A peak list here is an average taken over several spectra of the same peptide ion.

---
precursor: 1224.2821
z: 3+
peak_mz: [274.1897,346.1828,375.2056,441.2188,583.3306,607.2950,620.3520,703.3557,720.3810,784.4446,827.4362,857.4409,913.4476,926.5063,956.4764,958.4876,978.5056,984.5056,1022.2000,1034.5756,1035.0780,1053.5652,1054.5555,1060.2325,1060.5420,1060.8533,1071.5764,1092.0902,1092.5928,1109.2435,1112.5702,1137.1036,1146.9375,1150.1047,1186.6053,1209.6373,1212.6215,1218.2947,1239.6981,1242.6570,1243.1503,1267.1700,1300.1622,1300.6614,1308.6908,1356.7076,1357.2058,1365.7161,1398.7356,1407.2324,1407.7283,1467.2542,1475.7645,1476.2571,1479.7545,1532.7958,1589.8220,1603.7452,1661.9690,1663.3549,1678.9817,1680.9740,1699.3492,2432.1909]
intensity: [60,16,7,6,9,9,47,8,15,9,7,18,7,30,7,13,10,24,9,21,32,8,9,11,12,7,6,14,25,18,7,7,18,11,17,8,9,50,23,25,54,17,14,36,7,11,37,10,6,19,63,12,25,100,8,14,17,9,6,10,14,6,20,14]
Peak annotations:
ion	m/z
y2+	274.1897
y10+	1239.6981
y10++	620.3520
y17++	1034.5756
y18++	1092.0902
y20++	1242.6570
y21++	1300.1622
y22++	1356.7076
y23++	1407.2324
y24++	1475.7645
y26++	1589.8220
y27++	1663.3549
y27+++	1109.2435
y28+++	1146.9375
b3+	346.1828
b13+	1603.7452
b20+	2432.1909
b28++	1699.3492
y23-NH3++	1398.7356
y24-NH3++	1467.2542
b6-H2O+	703.3557
b9-H2O+	1054.5555
p-H2O+++	1218.2947
y17++ isotope	1035.0780
y18++ isotope	1092.5928
y20++ isotope	1243.1503
y21++ isotope	1300.6614
y23++ isotope	1407.7283
Proposed peptide: TMLFN(+0.98)IHTLDWDDKMLEVLDIPREMLPEVR (prob. 0.90)
Chemical formula: C164H260N40O49S3; Theoretical neutral mass: 3669.8245 Da; Share of listed intensity explained: 57%; Source protein: Glycerol kinase (glpK, P0A6F3)

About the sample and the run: Species sampled: Escherichia coli. Fragmented by HCD.